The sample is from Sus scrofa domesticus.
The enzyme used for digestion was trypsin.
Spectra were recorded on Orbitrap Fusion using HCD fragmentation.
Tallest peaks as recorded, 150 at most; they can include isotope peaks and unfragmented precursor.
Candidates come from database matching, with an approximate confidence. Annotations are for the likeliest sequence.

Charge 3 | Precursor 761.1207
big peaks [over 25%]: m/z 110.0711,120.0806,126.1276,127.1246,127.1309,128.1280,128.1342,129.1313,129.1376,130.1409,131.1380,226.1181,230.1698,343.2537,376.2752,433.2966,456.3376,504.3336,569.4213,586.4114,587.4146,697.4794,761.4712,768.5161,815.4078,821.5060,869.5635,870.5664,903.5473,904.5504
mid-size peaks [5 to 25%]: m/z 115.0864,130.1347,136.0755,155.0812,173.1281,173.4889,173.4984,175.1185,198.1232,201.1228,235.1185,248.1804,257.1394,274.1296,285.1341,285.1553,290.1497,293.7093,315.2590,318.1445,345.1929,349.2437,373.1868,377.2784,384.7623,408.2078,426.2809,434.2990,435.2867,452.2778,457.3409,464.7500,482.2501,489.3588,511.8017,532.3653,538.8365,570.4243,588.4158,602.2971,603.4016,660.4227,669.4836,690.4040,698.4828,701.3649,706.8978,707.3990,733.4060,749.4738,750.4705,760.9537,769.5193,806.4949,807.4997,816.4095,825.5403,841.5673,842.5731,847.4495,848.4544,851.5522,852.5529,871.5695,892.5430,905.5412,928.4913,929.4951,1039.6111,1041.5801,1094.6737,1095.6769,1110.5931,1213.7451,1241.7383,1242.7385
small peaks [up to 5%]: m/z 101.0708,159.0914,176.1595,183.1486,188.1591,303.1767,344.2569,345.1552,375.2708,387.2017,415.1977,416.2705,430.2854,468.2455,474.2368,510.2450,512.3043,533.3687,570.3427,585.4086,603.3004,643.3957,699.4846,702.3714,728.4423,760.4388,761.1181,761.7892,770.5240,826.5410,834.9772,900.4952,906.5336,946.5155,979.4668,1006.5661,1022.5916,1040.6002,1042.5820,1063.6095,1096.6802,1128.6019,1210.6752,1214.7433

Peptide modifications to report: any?
Yes, the peptide carries a TMT 6/10/11-plex tag on the N-terminus and a TMT 6/10/11-plex tag on K16.

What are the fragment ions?
| m/z | ion |
|---|---|
| 376.28 | y1 +K[+229.1629] |
| 489.36 | y2 +L |
| 586.41 | y3 +P |
| 293.71 | y3(2+) |
| 749.47 | y4 +Y |
| 806.49 | y5 +G |
| 903.55 | y6 +P |
| 452.28 | y6(2+) |
| 1040.60 | y7 +H |
| 706.90 | y10(2+) +PQF |
| 343.25 | b1 +[+229.1629]-L |
| 456.34 | b2 +L |
| 569.42 | b3 +L |
| 697.48 | b4 +Q |
| 768.52 | b5 +A |
| 869.56 | b6 +T |
| 1094.67 | b8 +PQ |
| 1241.74 | b9 +F |
| 851.55 | b6-H2O |
| 315.26 | a1 |
| 669.48 | a4 |
| 841.57 | a6 |
| 1213.75 | a9 |
| 761.12 | precursor(3+) |
| 155.08 | int(PG) |
| 198.12 | int(PQ-CO) |
| 226.12 | int(PQ) |
| 235.12 | int(HP) |
| 257.14 | int(FH-CO) |
| 285.13 | int(FH) |
| 318.14 | int(PGY) |
| 373.19 | int(PQF) |
| 415.20 | int(PGYP) |
| 474.24 | int(TPQF) |
| 510.25 | int(PQFH) |
| 101.07 | imm. Q |
| 110.07 | imm. H |
| 120.08 | imm. F |
| 136.08 | imm. Y |
| 230.17 | whole tag |
| 126.13 | reporter |
| 127.12 | reporter |
| 127.13 | reporter |
| 128.13 | reporter |
| 128.13 | reporter |
| 129.13 | reporter |
| 129.14 | reporter |
| 130.13 | reporter |
| 130.14 | reporter |
| 131.14 | reporter |
| 344.26 | b1 13C |
| 377.28 | y1 13C |
| 457.34 | b2 13C |
| 570.42 | b3 13C |
| 587.41 | y3 13C |
| 588.42 | y3 13C2 |
| 698.48 | b4 13C |
| 699.48 | b4 13C2 |
| 707.40 | y10(2+) 13C |
| 769.52 | b5 13C |
| 770.52 | b5 13C2 |
| 807.50 | y5 13C |
| 842.57 | a6 13C |
| 852.55 | b6-H2O 13C |
| 870.57 | b6 13C |
| 871.57 | b6 13C2 |
| 904.55 | y6 13C |
| 1095.68 | b8 13C |
| 1096.68 | b8 13C2 |
| 1214.74 | a9 13C |
| 1242.74 | b9 13C |

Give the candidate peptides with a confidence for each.
[+229.1629]-LLLQATPQFHPGYPLK[+229.1629] (0.99)

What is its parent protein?
Titin (A0A480SN35), residues 25395 to 25410 (other genes whose proteins hold it: 18).

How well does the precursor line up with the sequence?
The mass error is +0.1 ppm, as the calculated m/z is 761.1206.

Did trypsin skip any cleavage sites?
No missed sites.

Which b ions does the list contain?
b1, b2, b3, b4, b5, b6, b8 and b9.